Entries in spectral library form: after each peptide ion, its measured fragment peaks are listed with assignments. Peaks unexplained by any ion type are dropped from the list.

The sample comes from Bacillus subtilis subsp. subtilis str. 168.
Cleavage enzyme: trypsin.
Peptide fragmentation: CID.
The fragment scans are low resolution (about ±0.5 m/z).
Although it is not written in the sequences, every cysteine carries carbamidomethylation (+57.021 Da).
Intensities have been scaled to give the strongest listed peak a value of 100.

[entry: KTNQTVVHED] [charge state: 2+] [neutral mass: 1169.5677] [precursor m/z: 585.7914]
M/Z	Abundance	Ion
230.23	5	b(2)
245.13	15	y(2)-H2O
263.15	6	y(2)
400.17	36	y(3)
401.23	7	y(3) isotope
454.74	36	b(8)^2+
455.34	25	b(4)-NH3
499.31	23	y(4)
500.32	6	y(4) isotope
519.38	96	b(9)^2+
555.47	8	b(5)-H2O
573.40	6	b(5)
577.04	100	precursor-H2O^2+
598.46	6	y(5)
654.48	5	b(6)-H2O
655.42	9	b(6)-NH3
699.46	7	y(6)
753.52	14	b(7)-H2O
771.53	70	b(7)
772.47	17	b(7) isotope
891.59	4	b(8)-NH3
908.58	38	b(8)
909.56	17	b(8) isotope
941.50	13	y(8)
942.46	8	y(8) isotope
1024.64	4	y(9)-H2O
1042.59	34	y(9)
1043.60	8	y(9) isotope
$$$$
Estimated probability: 99%